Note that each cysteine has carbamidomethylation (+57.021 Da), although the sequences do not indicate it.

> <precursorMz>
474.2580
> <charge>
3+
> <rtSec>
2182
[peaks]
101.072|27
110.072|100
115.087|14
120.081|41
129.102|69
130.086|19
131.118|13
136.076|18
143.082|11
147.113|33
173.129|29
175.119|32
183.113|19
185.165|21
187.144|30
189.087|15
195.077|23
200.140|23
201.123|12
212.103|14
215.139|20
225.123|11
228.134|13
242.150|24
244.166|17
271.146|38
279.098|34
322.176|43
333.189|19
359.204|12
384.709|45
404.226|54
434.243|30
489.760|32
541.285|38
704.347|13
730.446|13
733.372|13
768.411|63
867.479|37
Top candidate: NPTLQVGGIHAASR 99%
Modified residues: none
Precursor error: -4.3 ppm
Share of listed intensity explained: 61%
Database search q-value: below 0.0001
From protein: Claudin 2 (cldn2, A0A8P4K6U5)
Protein's organism: Dicentrarchus labrax
Observed mass: 1419.752 Da
Stretches of unproven order: N1-P2, T3-Q5, G7-I9, A12-S13
Peak annotations:
110.072: imm H
768.411: y8
404.226: y4
384.709: y8^2+
271.146: y5^2+
541.285: y5
867.479: y9
489.760: y10-NH3^2+
175.119: y1
187.144: internal-TL-CO
434.243: y9^2+
101.072: imm Q
242.150: internal-LQ
200.140: internal-QV-CO
195.077: b2-NH3
215.139: internal-TL
333.189: y3
212.103: b2
115.087: internal-AA-CO
228.134: internal-QV
143.082: internal-AA

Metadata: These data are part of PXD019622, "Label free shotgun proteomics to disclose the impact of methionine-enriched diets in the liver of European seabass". The sample under study is from Dicentrarchus labrax. Conditions of this sample: material: liver; time: 85 days of feeding. The proteins were cleaved with trypsin. Instrument = Q Exactive.